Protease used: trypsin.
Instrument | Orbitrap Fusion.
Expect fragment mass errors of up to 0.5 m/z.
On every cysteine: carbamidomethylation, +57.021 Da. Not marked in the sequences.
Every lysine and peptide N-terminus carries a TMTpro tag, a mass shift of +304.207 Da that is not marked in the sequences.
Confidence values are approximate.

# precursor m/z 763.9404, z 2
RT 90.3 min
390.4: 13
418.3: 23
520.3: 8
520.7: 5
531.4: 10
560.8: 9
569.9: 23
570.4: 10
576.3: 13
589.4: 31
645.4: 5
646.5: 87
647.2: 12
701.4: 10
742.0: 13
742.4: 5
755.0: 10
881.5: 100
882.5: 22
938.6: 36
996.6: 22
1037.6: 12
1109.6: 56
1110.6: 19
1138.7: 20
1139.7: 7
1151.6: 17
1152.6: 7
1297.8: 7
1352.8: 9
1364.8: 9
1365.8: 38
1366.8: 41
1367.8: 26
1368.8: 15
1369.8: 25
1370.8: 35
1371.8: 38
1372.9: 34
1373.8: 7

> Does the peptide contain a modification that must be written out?
No reportable modification.

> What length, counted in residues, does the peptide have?
It has 10 residues.

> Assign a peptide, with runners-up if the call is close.
ILDYEVTLTR
Confidence: firm, 99%

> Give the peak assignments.
390.4 is a1; 418.3 is b1; 531.4 is b2; 589.4 is y5; 646.5 is b3; 701.4 is y6-17; 755.0 is precursor-18^2; 881.5 is y7; 882.5 is y7 M+1; 938.6 is b5; 996.6 is y8; 1037.6 is b6; 1109.6 is y9; 1110.6 is y9 M+1; 1138.7 is b7; 1139.7 is b7 M+1; 1352.8 is b9

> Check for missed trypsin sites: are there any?
None.

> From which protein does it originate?
Interleukin-6 receptor subunit beta (IL6ST, F7FXB6), residues 387 to 396 (shared; other genes: 2).

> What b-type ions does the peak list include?
b1, b2, b3, b5, b6, b7 and b9.